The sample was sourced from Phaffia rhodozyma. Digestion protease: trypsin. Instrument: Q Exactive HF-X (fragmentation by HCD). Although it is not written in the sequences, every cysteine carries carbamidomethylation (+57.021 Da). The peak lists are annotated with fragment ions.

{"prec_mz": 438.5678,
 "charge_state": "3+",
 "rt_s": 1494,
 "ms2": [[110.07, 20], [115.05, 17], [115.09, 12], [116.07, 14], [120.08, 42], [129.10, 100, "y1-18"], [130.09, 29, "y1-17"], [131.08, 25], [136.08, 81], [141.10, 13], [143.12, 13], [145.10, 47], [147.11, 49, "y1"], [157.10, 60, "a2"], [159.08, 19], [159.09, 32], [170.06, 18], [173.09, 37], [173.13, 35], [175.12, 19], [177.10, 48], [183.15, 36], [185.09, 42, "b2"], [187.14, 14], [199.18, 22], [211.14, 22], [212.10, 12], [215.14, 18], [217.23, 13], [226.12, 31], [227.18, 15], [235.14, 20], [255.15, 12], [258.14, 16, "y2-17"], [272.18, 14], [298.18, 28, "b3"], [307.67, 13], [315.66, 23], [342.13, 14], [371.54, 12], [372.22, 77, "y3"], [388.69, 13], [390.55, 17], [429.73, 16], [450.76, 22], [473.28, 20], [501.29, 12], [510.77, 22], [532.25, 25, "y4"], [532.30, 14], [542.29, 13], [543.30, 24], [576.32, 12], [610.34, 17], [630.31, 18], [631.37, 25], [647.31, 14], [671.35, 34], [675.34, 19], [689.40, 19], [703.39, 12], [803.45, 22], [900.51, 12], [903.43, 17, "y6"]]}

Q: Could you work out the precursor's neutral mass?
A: Take the m/z, subtract 1.00728, multiply what remains by 3, and you get 1312.682 Da.

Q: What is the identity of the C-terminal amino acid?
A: Lysine [K].

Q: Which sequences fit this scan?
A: SPLLEK[GG]CPQK (confidence 0.99)

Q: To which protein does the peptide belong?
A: Ribosomal protein s12 (A0A0F7SEH4), residues 82 to 91.

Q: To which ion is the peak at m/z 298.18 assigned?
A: It is b3 at m/z 298.18: the first 3 residues (SPL), charge 1+.